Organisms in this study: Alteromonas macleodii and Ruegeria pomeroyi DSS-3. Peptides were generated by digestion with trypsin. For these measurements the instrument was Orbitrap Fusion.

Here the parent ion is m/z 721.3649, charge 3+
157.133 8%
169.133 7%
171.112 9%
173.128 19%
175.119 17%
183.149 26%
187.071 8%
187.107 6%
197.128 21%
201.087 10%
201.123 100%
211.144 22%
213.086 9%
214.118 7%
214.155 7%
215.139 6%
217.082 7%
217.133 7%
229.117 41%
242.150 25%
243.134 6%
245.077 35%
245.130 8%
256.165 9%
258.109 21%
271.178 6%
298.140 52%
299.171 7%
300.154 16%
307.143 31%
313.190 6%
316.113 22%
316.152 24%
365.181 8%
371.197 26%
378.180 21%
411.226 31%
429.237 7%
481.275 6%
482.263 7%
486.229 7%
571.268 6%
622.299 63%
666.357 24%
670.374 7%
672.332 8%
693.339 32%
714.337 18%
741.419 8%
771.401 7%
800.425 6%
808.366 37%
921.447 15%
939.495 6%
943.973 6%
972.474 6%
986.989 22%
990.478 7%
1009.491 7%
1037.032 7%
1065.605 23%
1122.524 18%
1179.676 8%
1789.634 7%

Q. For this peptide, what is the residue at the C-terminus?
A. Lysine (K)

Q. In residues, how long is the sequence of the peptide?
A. The peptide has 20 residues.

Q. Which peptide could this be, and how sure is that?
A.
* DLSILDAALQNSLDAPFAC[Carbamidomethyl]K (99%)

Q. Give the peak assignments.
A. 307.143 y2+ | 378.180 y3+ | 622.299 y5+ | 693.339 y6+ | 808.366 y7+ | 921.447 y8+ | 1122.524 y10+ | 229.117 b2+ | 316.152 b3+ | 429.237 b4+ | 990.478 y9-H2O+ | 298.140 b3-H2O+ | 411.226 b4-H2O+ | 201.123 a2+ | 187.071 int(DA) | 214.155 int(LQ-CO) | 217.133 int(PF-CO) | 242.150 int(LQ) | 245.130 int(PF) | 256.165 int(AAL) | 258.109 int(DAA) | 300.154 int(LDA)

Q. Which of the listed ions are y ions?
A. y2, y3, y5, y6, y7, y8 and y10.

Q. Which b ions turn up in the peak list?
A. b2, b3 and b4.